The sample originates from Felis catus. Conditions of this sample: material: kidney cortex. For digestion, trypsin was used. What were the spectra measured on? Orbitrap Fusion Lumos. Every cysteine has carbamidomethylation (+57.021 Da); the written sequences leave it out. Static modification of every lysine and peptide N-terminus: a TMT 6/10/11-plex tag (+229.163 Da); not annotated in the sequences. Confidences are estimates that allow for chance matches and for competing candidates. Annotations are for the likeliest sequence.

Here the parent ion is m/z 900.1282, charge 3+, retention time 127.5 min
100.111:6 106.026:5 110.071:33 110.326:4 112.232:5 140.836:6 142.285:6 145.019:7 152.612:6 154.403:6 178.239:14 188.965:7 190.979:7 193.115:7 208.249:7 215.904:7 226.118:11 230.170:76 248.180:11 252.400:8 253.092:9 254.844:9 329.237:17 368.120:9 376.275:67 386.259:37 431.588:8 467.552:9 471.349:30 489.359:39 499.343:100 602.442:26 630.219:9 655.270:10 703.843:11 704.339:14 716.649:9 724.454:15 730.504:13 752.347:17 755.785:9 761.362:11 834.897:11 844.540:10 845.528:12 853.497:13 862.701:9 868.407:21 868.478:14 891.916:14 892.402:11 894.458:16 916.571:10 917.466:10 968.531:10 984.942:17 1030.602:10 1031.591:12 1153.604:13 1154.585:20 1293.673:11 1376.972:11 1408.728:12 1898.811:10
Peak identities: 376.28 -> y1 +K, 489.36 -> y2 +L, 602.44 -> y3 +L, 730.50 -> y4 +Q, 845.53 -> y5 +N(deam), 916.57 -> y6 +A, 1031.59 -> y7 +D, 329.24 -> b1 +V, 386.26 -> b2 +G, 499.34 -> b3 +I, 724.45 -> b5 +PQ, 853.50 -> b6 +E, 1153.60 -> b9 +NAD, 891.92 -> b14^2, 984.94 -> b16^2 +AN(deam), 752.35 -> b12-NH3^2, 471.35 -> a3, 894.46 -> precursor-NH3^3, 226.12 -> int. PQ, 253.09 -> int. DH, 368.12 -> int. DHD, 655.27 -> int. PQENAD, 110.07 -> immonium H, 230.17 -> cleaved tag
Putative peptide: VGIPQENADHDDFDAN(deam)QLLK (leaning, 80%) or VGIPQEN(deam)ADHDDFDANQLLK (doubtful, 20%)
Protein's organism: Felis catus